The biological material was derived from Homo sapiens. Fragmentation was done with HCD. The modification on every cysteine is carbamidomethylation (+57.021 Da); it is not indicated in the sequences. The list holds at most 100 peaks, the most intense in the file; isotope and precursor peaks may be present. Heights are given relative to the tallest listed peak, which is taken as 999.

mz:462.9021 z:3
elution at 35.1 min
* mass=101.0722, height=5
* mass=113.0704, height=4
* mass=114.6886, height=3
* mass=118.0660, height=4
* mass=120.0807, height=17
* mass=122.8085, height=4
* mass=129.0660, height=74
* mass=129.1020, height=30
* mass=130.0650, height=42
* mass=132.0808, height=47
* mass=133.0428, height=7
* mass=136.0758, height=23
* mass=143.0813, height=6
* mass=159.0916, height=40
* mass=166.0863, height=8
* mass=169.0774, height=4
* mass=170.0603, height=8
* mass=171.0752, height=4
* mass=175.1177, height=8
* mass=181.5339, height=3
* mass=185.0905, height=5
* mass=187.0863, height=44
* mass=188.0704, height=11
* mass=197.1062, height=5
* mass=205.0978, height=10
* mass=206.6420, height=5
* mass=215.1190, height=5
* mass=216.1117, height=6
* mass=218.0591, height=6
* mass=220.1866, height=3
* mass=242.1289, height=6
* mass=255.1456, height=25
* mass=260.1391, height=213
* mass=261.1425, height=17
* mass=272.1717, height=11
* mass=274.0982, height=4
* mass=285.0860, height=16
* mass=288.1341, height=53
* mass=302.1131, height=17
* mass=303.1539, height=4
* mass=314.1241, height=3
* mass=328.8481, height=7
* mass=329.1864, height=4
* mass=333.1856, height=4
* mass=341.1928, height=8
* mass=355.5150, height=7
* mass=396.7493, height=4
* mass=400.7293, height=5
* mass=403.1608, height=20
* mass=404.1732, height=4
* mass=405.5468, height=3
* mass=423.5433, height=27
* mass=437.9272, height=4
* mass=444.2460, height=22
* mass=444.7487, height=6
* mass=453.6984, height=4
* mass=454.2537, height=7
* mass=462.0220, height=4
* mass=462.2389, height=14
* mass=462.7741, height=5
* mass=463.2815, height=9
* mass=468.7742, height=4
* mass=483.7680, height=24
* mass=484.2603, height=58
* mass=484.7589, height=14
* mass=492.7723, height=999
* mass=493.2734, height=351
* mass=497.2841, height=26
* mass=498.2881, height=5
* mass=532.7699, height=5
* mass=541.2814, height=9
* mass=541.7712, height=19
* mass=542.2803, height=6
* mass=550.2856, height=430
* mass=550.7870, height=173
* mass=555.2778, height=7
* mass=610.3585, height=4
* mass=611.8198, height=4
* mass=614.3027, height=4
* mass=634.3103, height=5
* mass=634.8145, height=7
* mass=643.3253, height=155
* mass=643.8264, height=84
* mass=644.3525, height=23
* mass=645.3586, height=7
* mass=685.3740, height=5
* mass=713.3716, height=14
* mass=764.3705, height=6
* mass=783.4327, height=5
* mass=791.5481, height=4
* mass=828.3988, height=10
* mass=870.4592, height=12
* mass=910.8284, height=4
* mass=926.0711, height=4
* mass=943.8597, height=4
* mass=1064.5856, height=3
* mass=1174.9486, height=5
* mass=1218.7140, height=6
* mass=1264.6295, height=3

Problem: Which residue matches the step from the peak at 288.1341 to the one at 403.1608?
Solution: The difference is 115.0267, which corresponds to aspartate (D), residue mass 115.0269.

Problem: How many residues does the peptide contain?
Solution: 11 residues.

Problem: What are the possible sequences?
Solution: TWDPSRFPQPR (99%)

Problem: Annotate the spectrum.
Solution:
| m/z | ion |
|---|---|
| 492.7723 | y8++ |
| 550.2856 | y9++ |
| 493.2734 | y8++ iso1 |
| 260.1391 | a2 |
| 550.7870 | y9++ iso1 |
| 643.3253 | y10++ |
| 643.8264 | y10++ iso1 |
| 484.2603 | y8-NH3++ |
| 288.1341 | b2 |
| 159.0916 | Imm-W |
| 497.2841 | y4 |
| 255.1456 | y2-NH3 |
| 483.7680 | y8-H2O++ |
| 644.3525 | y5 |
| 444.2460 | y7++ |
| 403.1608 | b3 |
| 541.7712 | y9-NH3++ |
| 302.1131 | int. WD |
| 261.1425 | a2 iso1 |
| 120.0807 | Imm-F |
| 484.7589 | y8-NH3++ iso1 |
| 713.3716 | int. PSRFPQ |
| 870.4592 | y7-NH3 |
| 272.1717 | y2 |
| 541.2814 | y9-H2O++ |
| 341.1928 | int. PSR |
| 175.1177 | y1 |
| 634.8145 | y10-NH3++ |
| 645.3586 | y5 iso1 |
| 328.8481 | y8+++ |
| 444.7487 | y7++ iso1 |
| 400.7293 | y6++ |
| 101.0722 | Imm-Q |
| 498.2881 | y4 iso1 |
| 185.0905 | int. PS |
| 783.4327 | y6-NH3 |